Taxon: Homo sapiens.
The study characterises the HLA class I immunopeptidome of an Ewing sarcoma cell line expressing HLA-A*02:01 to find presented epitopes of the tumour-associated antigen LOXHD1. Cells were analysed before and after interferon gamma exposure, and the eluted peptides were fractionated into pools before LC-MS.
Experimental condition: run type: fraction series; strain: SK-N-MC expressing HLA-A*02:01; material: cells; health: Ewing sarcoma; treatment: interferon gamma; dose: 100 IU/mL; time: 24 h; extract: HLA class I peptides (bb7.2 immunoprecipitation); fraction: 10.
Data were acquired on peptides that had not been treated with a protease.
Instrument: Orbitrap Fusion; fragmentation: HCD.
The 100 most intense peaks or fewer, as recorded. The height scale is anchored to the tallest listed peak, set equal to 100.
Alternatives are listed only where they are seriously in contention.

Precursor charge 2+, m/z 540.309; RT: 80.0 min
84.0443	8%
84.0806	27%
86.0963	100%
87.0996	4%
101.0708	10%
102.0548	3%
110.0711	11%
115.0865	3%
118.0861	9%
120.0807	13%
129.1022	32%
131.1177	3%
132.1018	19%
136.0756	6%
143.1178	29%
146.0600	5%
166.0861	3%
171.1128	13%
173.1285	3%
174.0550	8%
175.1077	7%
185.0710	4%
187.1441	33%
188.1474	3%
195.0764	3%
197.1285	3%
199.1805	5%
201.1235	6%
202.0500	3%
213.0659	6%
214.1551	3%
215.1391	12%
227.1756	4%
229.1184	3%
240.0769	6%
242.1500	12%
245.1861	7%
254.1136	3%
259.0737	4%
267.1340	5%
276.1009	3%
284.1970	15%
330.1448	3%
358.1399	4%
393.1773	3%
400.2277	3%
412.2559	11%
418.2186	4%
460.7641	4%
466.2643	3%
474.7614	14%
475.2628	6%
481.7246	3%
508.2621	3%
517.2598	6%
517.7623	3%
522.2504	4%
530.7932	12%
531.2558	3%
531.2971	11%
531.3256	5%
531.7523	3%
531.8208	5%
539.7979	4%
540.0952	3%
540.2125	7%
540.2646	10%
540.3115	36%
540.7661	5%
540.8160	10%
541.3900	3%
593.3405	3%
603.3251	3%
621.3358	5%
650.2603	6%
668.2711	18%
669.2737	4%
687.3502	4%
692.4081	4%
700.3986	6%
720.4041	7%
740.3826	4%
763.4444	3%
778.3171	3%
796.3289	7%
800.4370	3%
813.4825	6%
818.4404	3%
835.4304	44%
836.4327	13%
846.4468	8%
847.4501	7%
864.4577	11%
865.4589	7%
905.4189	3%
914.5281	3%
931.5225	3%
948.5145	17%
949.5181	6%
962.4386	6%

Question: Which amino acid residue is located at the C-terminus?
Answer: Leucine or isoleucine (L/I).

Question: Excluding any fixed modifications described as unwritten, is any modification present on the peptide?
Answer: No reportable modification.

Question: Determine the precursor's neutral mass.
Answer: Mass (neutral) 1078.603 Da, computed as (m/z − 1.00728) × 2.

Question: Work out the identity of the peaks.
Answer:
86.10	imm. L/I
87.10	imm. L/I isotope
132.10	y(1)
136.08	imm. Y
187.14	a(2)
188.15	a(2) isotope
197.13	b(2)-H2O
215.14	b(2)
227.18	y(2)-H2O
245.19	y(2)
418.22	b(7) 2+
474.76	b(8) 2+
475.26	b(8) 2+ isotope
540.31	p 2+
540.82	p 2+ isotope
593.34	a(5)
603.33	b(5)-H2O
621.34	b(5)
692.41	a(6)
720.40	b(6)
835.43	b(7)
836.43	b(7) isotope
948.51	b(8)
949.52	b(8) isotope

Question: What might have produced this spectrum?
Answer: TLRSYVDLL
Match confidence: 0.99
Next best: none

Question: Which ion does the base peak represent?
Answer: m/z 86.0963 is assigned as imm. L/I, that is, the immonium ion of leucine or isoleucine.

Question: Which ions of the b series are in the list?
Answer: b2, b5, b6, b7 and b8.

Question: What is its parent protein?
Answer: N-alpha-acetyltransferase 15, NatA auxiliary subunit (NAA15, Q9BXJ9), residues 534 to 542.